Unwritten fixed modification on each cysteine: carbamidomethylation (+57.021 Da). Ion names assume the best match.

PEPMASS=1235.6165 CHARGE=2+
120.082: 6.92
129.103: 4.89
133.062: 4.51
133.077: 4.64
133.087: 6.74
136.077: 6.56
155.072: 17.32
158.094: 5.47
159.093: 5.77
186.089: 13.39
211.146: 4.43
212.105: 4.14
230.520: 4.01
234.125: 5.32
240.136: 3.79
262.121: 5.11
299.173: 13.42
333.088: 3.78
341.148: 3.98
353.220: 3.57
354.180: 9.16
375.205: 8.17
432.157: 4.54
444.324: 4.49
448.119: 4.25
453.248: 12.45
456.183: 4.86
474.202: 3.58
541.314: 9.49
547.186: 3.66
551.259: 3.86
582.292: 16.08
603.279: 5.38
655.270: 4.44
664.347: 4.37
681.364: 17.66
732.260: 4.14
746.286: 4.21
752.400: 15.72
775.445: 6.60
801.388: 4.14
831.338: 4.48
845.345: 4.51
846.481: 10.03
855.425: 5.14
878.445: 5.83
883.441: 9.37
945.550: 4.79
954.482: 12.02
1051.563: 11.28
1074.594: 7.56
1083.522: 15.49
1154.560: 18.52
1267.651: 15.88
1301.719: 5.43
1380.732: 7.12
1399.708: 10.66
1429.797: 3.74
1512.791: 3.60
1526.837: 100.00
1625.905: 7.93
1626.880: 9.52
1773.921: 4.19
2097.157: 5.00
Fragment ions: 444.32 is y(4) | 775.45 is y(7) | 846.48 is y(8) | 945.55 is y(9) | 1074.59 is y(10) | 1301.72 is y(13) | 1526.84 is y(16) | 1625.91 is y(17) | 186.09 is b(2) | 299.17 is b(3) | 746.29 is b(7) | 845.35 is b(8) | 129.10 is y(1)-H2O | 158.09 is a(2) | 333.09 is int(DGC) | 353.22 is int(VVPG) | 354.18 is int(PGAGA) | 432.16 is int(DGCV) | 448.12 is int(DDGC) | 453.25 is int(PGAGAV)
Candidate peptides: {"NAIDDGCVVPGAGAVEVAMAEALIK": "99%"}
Formula: C105H176N28O36S2
Error: -2.4 ppm
Share of listed intensity explained: 41%
Backbone bonds with an ion: 11 of 24
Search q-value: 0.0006
Protein: T-complex protein 1 subunit zeta (CCT6A, P40227)
Position in protein: 400-424
Species: Homo sapiens

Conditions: In terms of species, the sample is from Homo sapiens. Sample conditions: strain: Jurkat clone E6-1; material: cells; medium: RPMI-1640 with 10% FBS. The protease used was trypsin. Mass spectrometer: Q Exactive. Multiply charged fragments may be listed at their singly charged m/z, since the data were charge-deconvoluted.